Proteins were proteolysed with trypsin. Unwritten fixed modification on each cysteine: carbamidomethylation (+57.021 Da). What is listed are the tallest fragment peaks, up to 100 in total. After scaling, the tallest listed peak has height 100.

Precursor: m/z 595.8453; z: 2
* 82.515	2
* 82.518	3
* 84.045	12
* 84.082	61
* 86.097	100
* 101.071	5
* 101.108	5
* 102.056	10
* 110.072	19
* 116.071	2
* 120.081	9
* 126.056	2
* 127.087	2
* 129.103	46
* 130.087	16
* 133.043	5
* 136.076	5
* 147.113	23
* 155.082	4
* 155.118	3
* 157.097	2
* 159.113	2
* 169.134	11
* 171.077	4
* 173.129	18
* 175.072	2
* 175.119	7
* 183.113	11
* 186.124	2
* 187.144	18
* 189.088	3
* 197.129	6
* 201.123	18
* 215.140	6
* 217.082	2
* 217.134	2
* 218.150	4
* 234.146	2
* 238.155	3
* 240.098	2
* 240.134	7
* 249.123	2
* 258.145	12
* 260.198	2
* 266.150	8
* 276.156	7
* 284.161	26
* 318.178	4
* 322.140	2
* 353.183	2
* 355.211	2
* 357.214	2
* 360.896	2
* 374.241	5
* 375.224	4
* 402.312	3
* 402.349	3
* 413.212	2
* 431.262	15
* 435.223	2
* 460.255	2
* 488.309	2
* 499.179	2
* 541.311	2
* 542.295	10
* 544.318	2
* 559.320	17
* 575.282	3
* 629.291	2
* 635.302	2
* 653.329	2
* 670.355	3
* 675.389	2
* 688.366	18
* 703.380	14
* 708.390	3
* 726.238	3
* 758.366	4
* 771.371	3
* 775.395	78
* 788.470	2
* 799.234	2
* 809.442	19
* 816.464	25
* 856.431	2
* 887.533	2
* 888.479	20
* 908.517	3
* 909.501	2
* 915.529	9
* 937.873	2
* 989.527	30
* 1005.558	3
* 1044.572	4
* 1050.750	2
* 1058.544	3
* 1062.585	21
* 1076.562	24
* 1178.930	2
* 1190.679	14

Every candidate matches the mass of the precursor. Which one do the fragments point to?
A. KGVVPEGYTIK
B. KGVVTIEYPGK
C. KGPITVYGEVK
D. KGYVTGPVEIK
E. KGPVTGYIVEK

Option E. Totals of matched b and y ions: 6 for A, 5 for B, 8 for C, 8 for D and 14 for E.

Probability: 0.99
What each peak is: y1 +K = 147.113; y2 +E = 276.156; y3 +V = 375.224; y4 +I = 488.309; y6 +GY = 708.390; y7 +T = 809.442; y8 +V = 908.517; y9 +P = 1005.558; y10 +G = 1062.585; b2 +KG = 186.124; b7 = 703.380; b8 +I = 816.464; b9 +V = 915.529; b10 +E = 1044.572; y1-H2O = 129.103; y1-NH3 = 130.087; y2-H2O = 258.145; y3-H2O = 357.214; b3-NH3 = 266.150; a1 = 101.108; a8 = 788.470; a9 = 887.533; parent = 1190.679; int. TGY = 322.140; int. TGYI = 435.223; E-H2O immonium = 84.045; K-NH3 immonium = 84.082; L/I immonium = 86.097; E immonium = 102.056; Y immonium = 136.076
Probable second peptide in the scan: ISTLSEQGNLK (2+), giving b2 = 201.123; y2 = 260.198; y3 = 374.241; y4 = 431.262; y5 = 559.320; y6 = 688.366; y7 = 775.395; y8 = 888.479; y9 = 989.527; y10 = 1076.562